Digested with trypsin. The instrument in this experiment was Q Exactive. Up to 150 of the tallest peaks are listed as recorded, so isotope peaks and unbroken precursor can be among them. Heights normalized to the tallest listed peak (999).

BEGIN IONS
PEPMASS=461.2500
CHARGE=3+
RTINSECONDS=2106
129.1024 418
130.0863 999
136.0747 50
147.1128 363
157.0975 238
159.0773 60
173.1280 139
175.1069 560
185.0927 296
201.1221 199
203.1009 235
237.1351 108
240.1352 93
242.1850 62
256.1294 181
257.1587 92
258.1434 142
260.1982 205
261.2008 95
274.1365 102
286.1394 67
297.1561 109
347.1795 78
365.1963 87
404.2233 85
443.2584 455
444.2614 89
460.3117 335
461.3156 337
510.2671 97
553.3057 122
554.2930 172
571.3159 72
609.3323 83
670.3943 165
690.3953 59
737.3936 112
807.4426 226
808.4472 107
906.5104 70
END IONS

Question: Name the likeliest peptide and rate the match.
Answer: TTTTAVHVQPAQK
Match confidence: 0.99
Lower-ranked matches: none found

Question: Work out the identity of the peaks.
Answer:
* 129.1024 = y(1)-18
* 130.0863 = y(1)-17
* 147.1128 = y(1)
* 175.1069 = a(2)
* 185.0927 = b(2)-18
* 203.1009 = b(2)
* 237.1351 = internal VH
* 256.1294 = internal TTA-18
* 257.1587 = y(2)-18
* 258.1434 = y(2)-17
* 274.1365 = internal TTA
* 286.1394 = b(3)-18
* 297.1561 = internal QPA
* 404.2233 = y(7)^2
* 443.2584 = y(4)
* 444.2614 = y(4) 13C
* 510.2671 = b(10)-17^2
* 554.2930 = b(11)^2
* 571.3159 = y(5)
* 670.3943 = y(6)
* 807.4426 = y(7)
* 808.4472 = y(7) 13C
* 906.5104 = y(8)

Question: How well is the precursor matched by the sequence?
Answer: The error is -5.8 ppm relative to the theoretical m/z of 461.2527.

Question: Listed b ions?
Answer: b2 and b11.

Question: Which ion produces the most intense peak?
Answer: The signal at m/z 130.0863 is annotated y(1)-17: the last residue (K), charge 1+ after loss of ammonia.